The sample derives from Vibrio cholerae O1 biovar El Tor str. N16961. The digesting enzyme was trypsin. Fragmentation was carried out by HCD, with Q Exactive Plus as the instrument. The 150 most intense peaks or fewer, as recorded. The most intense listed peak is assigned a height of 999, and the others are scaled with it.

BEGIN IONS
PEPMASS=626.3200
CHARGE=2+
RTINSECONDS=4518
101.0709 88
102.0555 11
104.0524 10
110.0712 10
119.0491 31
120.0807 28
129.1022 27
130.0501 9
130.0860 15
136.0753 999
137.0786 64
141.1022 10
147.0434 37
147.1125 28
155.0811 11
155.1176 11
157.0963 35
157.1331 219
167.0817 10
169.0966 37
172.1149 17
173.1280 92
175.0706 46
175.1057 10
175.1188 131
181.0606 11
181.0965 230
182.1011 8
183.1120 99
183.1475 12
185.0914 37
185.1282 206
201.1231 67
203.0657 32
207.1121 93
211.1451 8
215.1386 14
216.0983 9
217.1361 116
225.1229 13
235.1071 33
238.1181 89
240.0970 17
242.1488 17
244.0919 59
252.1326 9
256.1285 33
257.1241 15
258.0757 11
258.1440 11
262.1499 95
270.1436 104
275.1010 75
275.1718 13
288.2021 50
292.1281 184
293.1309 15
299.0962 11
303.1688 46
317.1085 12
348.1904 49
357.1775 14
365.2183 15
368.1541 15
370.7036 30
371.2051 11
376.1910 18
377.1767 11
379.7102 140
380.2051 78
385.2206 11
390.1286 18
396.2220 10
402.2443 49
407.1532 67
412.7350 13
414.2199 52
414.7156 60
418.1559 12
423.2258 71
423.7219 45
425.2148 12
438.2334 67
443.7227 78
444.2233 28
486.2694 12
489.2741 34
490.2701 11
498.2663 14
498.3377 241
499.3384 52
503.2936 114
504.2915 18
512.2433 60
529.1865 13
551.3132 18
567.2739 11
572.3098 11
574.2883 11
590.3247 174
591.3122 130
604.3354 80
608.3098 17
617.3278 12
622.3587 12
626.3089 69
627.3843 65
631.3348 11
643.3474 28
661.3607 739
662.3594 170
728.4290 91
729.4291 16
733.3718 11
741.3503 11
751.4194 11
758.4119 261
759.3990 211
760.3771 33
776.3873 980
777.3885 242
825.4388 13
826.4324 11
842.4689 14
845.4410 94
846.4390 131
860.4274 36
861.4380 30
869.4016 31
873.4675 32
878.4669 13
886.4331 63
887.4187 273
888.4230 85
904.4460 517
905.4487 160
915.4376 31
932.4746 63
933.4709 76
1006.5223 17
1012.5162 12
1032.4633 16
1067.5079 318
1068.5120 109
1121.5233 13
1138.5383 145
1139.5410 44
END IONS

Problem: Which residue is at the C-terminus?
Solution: Arginine (R)

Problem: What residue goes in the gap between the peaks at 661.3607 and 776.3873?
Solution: The two peaks differ by 115.0266; this matches aspartate (D), residue mass 115.0269.

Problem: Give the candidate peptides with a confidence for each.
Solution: LAYQDGTTNLR
Estimated probability: 99%
Runners-up: none

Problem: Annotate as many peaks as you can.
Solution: 101.0709 Q immonium | 136.0753 Y immonium | 137.0786 Y immonium isotope | 157.1331 a2 | 175.1188 y1 | 185.1282 b2 | 207.1121 internal AY-CO | 216.0983 internal TN | 235.1071 internal AY | 244.0919 internal QD | 288.2021 y2 | 292.1281 internal YQ | 293.1309 internal YQ isotope | 348.1904 b3 | 385.2206 y3-NH3 | 402.2443 y3 | 407.1532 internal YQD | 443.7227 y8-H2O++ | 444.2233 y8-H2O++ isotope | 486.2694 y4-NH3 | 503.2936 y4 | 604.3354 y5 | 643.3474 y6-H2O | 661.3607 y6 | 662.3594 y6 isotope | 776.3873 y7 | 777.3885 y7 isotope | 886.4331 y8-H2O | 887.4187 y8-NH3 | 888.4230 y8-NH3 isotope | 904.4460 y8 | 905.4487 y8 isotope | 1067.5079 y9 | 1068.5120 y9 isotope | 1121.5233 y10-NH3 | 1138.5383 y10 | 1139.5410 y10 isotope

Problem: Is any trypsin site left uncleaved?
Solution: The peptide contains none.

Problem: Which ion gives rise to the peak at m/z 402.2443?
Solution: The ion observed at m/z 402.2443 is y3. It represents the last 3 residues (NLR), charge 1+.